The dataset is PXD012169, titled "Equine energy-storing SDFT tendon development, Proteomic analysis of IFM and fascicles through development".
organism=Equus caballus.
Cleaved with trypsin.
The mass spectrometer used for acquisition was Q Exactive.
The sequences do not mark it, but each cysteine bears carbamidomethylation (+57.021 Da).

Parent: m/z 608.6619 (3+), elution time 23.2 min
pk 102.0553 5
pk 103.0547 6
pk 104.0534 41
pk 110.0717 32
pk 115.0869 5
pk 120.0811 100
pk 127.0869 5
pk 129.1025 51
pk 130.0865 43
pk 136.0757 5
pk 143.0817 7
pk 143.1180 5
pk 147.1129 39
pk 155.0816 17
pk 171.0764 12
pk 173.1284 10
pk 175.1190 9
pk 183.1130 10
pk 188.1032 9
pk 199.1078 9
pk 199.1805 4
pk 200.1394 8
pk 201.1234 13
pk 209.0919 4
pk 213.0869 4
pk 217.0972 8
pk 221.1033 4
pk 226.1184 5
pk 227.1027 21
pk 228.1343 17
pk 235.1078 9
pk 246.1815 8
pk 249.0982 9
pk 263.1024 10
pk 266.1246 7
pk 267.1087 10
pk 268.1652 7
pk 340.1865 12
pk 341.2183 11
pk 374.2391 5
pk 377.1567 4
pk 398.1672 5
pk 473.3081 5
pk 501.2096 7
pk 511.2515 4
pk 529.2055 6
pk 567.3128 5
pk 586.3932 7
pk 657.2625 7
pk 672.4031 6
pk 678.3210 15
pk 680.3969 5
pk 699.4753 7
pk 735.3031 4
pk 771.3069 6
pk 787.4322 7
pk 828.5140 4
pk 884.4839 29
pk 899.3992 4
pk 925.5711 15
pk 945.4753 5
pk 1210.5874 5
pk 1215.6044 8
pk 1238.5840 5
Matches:
#1 FDEHQNKPEILNLVK (99%)
Mods: none | Elemental formula: C82H130N22O25 | Mass error: +3.4 ppm | Explained intensity: 64% | Bond coverage: 11 of 14 | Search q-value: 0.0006 | Protein: Collagen alpha-3(VI) chain (COL6A3, A0A5F5PTP6) | Position in protein: 996-1010 | Measured neutral mass: 1822.964 Da | Stretches of unproven order: F1-D2, E3-H4, N12-L13
Annotation: 102.06 is Imm-E, 110.07 is Imm-H, 120.08 is Imm-F, 129.10 is y1-H2O+, 130.09 is y1-NH3+, 147.11 is y1+, 199.11 is int. PE-CO, 200.14 is int. LN-CO, 209.09 is int. PE-H2O, 227.10 is int. PE, 228.13 is int. LN, 235.11 is a2+, 246.18 is y2+, 249.10 is int. EH-H2O, 263.10 is b2+, 266.12 is int. HQ, 267.11 is int. EH, 340.19 is int. PEI, 341.22 is int. ILN, 473.31 is y4+, 501.21 is a4+, 529.21 is b4+, 567.31 is int. PEILN, 586.39 is y5+, 657.26 is b5+, 680.40 is int. PEILNL, 699.48 is y6+, 771.31 is b6+, 828.51 is y7+, 899.40 is b7+, 925.57 is y8+, 1210.59 is a10+, 1238.58 is b10+